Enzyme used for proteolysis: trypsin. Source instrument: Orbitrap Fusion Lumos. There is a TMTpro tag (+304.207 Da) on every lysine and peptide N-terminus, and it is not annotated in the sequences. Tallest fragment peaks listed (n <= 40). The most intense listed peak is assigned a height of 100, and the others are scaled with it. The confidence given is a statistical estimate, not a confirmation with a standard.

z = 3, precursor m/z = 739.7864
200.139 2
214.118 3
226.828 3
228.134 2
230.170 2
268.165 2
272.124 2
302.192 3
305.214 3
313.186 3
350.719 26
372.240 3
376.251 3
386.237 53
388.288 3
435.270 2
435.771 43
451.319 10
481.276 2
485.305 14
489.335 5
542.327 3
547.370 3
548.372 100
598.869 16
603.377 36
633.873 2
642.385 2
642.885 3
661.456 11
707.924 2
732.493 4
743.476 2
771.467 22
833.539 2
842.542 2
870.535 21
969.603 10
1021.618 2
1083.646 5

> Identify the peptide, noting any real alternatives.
{"AINPAVVNISTTAIPK": "secure"}

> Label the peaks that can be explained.
451.319 (y1), 548.372 (y2), 661.456 (y3), 732.493 (y4), 833.539 (y5), 1021.618 (y7), 376.251 (b1), 489.335 (b2), 603.377 (b3), 771.467 (b5), 870.535 (b6), 969.603 (b7), 1083.646 (b8), 743.476 (a5), 842.542 (a6), 200.139 (IN-CO internal), 214.118 (VN internal), 228.134 (IN internal), 268.165 (PAV internal), 313.186 (VVN internal), 481.276 (PAVVN internal), 305.214 (tag ion)